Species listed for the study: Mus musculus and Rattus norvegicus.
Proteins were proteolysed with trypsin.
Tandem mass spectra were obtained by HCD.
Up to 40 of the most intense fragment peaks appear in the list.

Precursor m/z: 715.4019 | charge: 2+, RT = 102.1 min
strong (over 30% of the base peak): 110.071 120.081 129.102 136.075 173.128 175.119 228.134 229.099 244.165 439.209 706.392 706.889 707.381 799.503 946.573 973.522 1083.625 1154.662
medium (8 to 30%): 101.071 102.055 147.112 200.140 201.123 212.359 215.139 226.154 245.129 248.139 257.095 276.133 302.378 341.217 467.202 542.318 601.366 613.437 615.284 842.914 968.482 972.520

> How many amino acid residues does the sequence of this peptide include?
12 residues in total.

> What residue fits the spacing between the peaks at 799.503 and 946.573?
The difference is 147.070, which corresponds to phenylalanine (F), residue mass 147.068.

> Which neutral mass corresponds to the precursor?
1428.789 Da, from (m/z − 1.00728) × 2.

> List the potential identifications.
QFAHFGEVILIR
P(correct): 99%

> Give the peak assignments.
m/z 101.071: a1
m/z 102.055: immonium E
m/z 110.071: immonium H
m/z 120.081: immonium F
m/z 175.119: y1
m/z 248.139: a2
m/z 276.133: b2
m/z 467.202: b4-NH3
m/z 542.318: y9(2+)
m/z 613.437: y5
m/z 706.392: precursor-H2O(2+)
m/z 706.889: precursor-NH3(2+)
m/z 707.381: precursor-NH3(2+)+i
m/z 799.503: y7
m/z 946.573: y8
m/z 1083.625: y9
m/z 1154.662: y10

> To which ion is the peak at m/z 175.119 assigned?
The identity of the m/z 175.119 peak is y1: the last residue (R), charge 1+.

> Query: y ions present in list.
y1, y5, y7, y8, y9 and y10.